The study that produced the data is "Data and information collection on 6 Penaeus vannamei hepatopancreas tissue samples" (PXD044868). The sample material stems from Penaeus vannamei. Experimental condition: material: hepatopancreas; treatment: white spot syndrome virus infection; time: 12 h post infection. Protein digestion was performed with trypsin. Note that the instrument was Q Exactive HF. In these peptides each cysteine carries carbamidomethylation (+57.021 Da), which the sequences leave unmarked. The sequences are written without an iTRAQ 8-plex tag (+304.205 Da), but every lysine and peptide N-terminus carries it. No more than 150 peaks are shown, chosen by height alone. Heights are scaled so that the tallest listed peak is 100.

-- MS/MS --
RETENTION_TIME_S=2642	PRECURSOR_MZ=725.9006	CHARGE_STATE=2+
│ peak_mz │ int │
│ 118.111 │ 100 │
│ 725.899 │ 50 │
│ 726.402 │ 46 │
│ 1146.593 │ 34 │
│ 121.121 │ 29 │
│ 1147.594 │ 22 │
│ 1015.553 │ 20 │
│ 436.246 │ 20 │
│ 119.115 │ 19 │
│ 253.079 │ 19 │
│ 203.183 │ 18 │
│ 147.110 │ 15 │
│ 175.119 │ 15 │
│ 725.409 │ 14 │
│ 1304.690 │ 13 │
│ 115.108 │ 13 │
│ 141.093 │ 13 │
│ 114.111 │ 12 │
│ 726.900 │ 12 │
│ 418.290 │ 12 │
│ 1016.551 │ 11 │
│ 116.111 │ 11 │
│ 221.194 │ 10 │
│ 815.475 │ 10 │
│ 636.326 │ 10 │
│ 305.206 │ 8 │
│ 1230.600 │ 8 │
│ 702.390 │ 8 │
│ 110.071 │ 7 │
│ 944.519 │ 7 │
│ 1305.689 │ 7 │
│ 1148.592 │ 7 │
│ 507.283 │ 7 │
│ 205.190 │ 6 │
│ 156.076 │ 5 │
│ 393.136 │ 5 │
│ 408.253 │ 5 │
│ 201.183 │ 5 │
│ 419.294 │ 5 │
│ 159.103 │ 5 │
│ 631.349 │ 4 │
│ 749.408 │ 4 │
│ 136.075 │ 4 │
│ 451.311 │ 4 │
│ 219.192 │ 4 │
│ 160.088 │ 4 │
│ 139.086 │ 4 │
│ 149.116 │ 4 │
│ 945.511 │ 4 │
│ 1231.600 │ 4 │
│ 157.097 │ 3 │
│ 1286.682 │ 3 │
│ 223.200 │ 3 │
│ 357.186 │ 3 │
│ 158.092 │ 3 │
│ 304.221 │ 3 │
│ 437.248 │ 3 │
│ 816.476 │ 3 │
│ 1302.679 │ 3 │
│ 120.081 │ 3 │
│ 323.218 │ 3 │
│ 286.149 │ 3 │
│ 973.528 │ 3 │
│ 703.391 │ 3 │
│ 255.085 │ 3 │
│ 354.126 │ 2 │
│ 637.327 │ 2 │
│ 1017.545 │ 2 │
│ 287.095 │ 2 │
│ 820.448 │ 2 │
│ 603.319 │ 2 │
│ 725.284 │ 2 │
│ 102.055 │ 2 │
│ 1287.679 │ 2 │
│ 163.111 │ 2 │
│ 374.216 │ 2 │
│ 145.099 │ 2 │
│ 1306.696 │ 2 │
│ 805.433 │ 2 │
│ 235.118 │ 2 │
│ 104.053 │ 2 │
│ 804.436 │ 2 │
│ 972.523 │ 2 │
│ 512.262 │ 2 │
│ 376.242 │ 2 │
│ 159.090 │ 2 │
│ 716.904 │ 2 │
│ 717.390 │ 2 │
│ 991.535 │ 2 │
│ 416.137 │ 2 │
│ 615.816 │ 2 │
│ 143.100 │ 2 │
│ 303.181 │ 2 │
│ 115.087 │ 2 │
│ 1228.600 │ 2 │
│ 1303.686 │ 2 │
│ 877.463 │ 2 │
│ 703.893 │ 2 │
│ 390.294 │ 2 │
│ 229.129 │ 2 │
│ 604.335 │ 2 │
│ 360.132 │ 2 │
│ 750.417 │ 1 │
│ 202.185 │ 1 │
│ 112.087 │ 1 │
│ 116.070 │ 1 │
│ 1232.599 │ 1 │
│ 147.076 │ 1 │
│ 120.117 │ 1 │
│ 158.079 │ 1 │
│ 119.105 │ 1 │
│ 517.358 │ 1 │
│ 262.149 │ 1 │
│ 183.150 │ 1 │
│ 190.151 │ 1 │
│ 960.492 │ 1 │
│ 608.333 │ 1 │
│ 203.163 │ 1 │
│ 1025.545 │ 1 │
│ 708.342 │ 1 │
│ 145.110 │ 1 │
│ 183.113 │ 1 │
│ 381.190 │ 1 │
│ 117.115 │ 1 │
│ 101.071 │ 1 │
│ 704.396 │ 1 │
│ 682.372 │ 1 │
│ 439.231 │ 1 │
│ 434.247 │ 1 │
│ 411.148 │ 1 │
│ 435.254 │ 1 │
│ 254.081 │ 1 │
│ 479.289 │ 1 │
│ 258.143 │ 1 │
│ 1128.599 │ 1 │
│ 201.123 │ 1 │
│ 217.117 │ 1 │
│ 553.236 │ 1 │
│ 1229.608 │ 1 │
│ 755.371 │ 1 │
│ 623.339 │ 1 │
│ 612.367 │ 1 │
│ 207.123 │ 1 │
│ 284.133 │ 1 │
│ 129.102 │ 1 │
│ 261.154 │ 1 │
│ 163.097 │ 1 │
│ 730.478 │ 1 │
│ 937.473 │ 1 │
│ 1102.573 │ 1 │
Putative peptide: MAELVGTAAGAR, 99%
Formula: C54[13C]7H107N18[15N]O19S; Theoretical neutral mass: 1449.7917 Da; Precursor mass error: -3.4 ppm; Bond coverage: 8 of 11; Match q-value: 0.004; Measured neutral mass: 1449.787 Da; Peptide ends: one end was not made by the enzyme
Explained peaks: 102.055 immonium E, 104.053 immonium M, 112.087 immonium R-NH3, 114.111 reporter ion, 115.108 reporter ion, 116.111 reporter ion, 117.115 reporter ion, 118.111 reporter ion, 119.105 reporter ion, 119.115 reporter ion, 120.117 reporter ion, 121.121 reporter ion, 158.092 y1-NH3, 175.119 y1, 229.129 y2-NH3, 258.143 internal VGT, 286.149 y3-NH3, 303.181 y3, 357.186 y4-NH3, 374.216 y4, 408.253 a1, 436.246 b1, 437.248 b1 M+1, 479.289 a2, 507.283 b2, 603.319 y7, 608.333 a3, 636.326 b3, 637.327 b3 M+1, 702.390 y8, 703.391 y8 M+1, 704.396 y8 M+2, 716.904 prec-H2O^2, 717.390 prec-NH3^2, 725.899 prec^2, 726.402 prec^2 M+1, 726.900 prec^2 M+2, 749.408 b4, 750.417 b4 M+1, 815.475 y9, 816.476 y9 M+1, 944.519 y10, 1015.553 y11, 1016.551 y11 M+1